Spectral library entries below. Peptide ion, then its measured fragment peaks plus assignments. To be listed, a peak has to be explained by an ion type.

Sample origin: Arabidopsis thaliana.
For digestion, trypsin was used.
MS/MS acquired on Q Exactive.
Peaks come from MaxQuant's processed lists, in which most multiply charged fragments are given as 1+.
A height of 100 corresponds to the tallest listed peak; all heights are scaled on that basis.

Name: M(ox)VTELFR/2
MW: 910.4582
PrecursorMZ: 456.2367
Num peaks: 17
72.081 40 V immonium
74.061 59 T immonium
84.045 5 E-H2O immonium
86.097 62 L/I immonium
120.081 16 F immonium
158.092 6 y1-NH3
175.119 29 y1
183.113 8 b2-CH4SO
219.116 100 a2
231.097 5 internal TE
247.110 14 b2
305.159 7 y2-NH3
322.187 23 y2
435.270 26 y3
564.313 17 y4
647.352 5 y5-H2O
665.362 98 y5
Probability: 99%

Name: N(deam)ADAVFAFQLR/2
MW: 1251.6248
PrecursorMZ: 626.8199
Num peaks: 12
101.071 25 Q immonium
120.081 36 F immonium
159.077 29 a2
175.120 22 y1
187.072 25 b2
302.098 27 b3
373.137 15 b4
563.326 15 y4
634.368 30 y5
781.437 100 y6
880.502 28 y7
951.544 12 y8
Probability: 98%